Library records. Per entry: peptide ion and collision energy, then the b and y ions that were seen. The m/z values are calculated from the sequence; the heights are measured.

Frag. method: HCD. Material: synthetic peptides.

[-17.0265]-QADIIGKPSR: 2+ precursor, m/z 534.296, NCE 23
[175.12,0.04] y1;
[262.15,0.02] y2;
[272.66,0.02] y5 2+;
[298.10,0.03] b3;
[329.21,0.20] y6 2+;
[359.20,0.78] y3;
[385.75,0.31] y7 2+;
[411.19,0.71] b4;
[443.26,0.07] y8 2+;
[487.30,0.10] y4;
[524.27,0.28] b5;
[544.32,1.00] y5;
[581.29,0.09] b6;
[657.40,0.27] y6

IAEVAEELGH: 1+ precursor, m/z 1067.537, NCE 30
[156.08,0.67] y1;
[185.13,0.18] b2;
[213.10,0.90] y2;
[314.17,0.66] b3;
[326.18,1.00] y3;
[413.24,0.42] b4;
[455.22,0.49] y4;
[484.28,0.38] b5;
[584.27,0.38] y5;
[613.32,0.40] b6;
[655.30,0.45] y6;
[742.36,0.84] b7;
[855.45,0.17] b8

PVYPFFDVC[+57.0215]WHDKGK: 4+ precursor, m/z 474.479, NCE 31
[147.11,0.09] y1;
[197.13,0.35] b2;
[204.13,0.21] y2;
[332.23,0.24] y3;
[360.19,0.70] b3;
[431.20,0.05] y10 3+;
[447.26,0.15] y4;
[457.24,0.88] b4;
[465.72,0.54] y7 2+;
[515.25,0.50] y8 2+;
[572.76,1.00] y9 2+;
[584.32,0.29] y5;
[604.31,0.56] b5;
[646.30,0.54] y10 2+;
[751.38,0.02] b6;
[770.39,0.27] y6;
[866.41,0.03] b7;
[930.43,0.26] y7;
[1029.49,0.03] y8